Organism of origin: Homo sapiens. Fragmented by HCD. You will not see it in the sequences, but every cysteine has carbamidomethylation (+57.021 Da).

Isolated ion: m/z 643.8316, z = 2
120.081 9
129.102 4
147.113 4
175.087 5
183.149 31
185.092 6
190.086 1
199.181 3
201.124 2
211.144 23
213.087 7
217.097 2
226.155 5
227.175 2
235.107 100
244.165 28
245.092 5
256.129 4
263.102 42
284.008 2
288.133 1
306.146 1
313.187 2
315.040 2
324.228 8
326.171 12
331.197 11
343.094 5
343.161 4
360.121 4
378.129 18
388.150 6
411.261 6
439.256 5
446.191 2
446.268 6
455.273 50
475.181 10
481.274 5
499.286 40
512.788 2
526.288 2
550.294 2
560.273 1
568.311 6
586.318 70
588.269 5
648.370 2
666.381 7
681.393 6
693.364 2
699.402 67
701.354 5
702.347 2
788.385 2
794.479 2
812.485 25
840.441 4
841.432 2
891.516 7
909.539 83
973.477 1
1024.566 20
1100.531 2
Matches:
* DFDPLLSPASPK, firm, 99%
Chemical formula: C59H91N13O19 | Error: -5.3 ppm | Explained intensity: 93% | Protein match: Akirin-2 (AKIRIN2, Q53H80) | Taxon: Homo sapiens | Precursor neutral mass: 1285.649 Da | Order not shown by the fragments: D1-F2, P8-A9
Ions assigned: 120.081 is imm(F), 129.102 is y1-H2O, 147.113 is y1, 183.149 is int. PL-CO, 185.092 is int. SP, 199.181 is int. LL-CO, 201.124 is int. LS, 211.144 is int. PL, 213.087 is int. DP, 226.155 is y2-H2O, 227.175 is int. LL, 235.107 is a2, 244.165 is y2, 245.092 is b2-H2O, 256.129 is int. SPA, 263.102 is b2, 313.187 is y3-H2O, 324.228 is int. PLL, 326.171 is int. DPL, 331.197 is y3, 343.161 is int. SPAS, 360.121 is b3-H2O, 378.129 is b3, 411.261 is int. PLLS, 439.256 is int. DPLL, 446.268 is y9-H2O++, 455.273 is y9++, 475.181 is b4, 481.274 is y5-H2O, 499.286 is y5, 512.788 is y10++, 560.273 is a5, 568.311 is y6-H2O, 586.318 is y6, 588.269 is b5, 681.393 is y7-H2O, 699.402 is y7, 701.354 is b6, 788.385 is b7, 794.479 is y8-H2O, 812.485 is y8, 909.539 is y9, 1024.566 is y10